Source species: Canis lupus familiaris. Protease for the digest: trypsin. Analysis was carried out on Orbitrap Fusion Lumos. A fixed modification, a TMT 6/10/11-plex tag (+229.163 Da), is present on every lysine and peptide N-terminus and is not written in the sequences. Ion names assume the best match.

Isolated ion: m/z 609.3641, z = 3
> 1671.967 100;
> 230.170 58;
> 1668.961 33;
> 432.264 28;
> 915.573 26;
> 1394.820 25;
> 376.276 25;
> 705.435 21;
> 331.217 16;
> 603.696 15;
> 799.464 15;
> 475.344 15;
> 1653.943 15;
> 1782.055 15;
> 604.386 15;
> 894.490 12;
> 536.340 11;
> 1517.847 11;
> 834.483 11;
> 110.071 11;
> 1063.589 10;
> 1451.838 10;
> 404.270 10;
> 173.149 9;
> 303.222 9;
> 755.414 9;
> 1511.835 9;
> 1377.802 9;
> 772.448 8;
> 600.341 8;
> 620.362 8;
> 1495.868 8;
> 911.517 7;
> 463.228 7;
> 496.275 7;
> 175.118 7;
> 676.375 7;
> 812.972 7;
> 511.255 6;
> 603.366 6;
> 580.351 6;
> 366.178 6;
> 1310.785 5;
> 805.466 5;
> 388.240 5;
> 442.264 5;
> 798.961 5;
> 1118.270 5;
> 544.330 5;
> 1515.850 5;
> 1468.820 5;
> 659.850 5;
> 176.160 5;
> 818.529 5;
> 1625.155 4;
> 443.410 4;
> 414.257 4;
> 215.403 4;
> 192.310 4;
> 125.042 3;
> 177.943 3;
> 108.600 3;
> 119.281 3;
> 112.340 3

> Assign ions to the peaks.
y1 +K (376.276); y2 +V (475.344); y3 +E (604.386); y4 +T (705.435); y6 +PL (915.573); y7++ +R (536.340); y10 +PPE (1394.820); y11 +T (1495.868); b1 +T (331.217); b2 +T (432.264); b5 +PPE (755.414); b6 +R (911.517); b10++ (676.375); y10-NH3 (1377.802); b2-H2O (414.257); b6-NH3 (894.490); b7-NH3++ (496.275); a1 (303.222); a2 (404.270); precursor-H2O+++ (603.366); cleaved tag (230.170)

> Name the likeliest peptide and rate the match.
TTPPERPLTEVK
Match probability: 0.99

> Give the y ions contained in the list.
y1, y2, y3, y4, y6, y7, y10 and y11.

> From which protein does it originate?
Serine/threonine-protein phosphatase 1 regulatory subunit 10 (A0A8C0MKD5), residues 168 to 179 (shared; other genes: 1).

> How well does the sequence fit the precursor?
Calc. m/z 609.3644, error -0.6 ppm.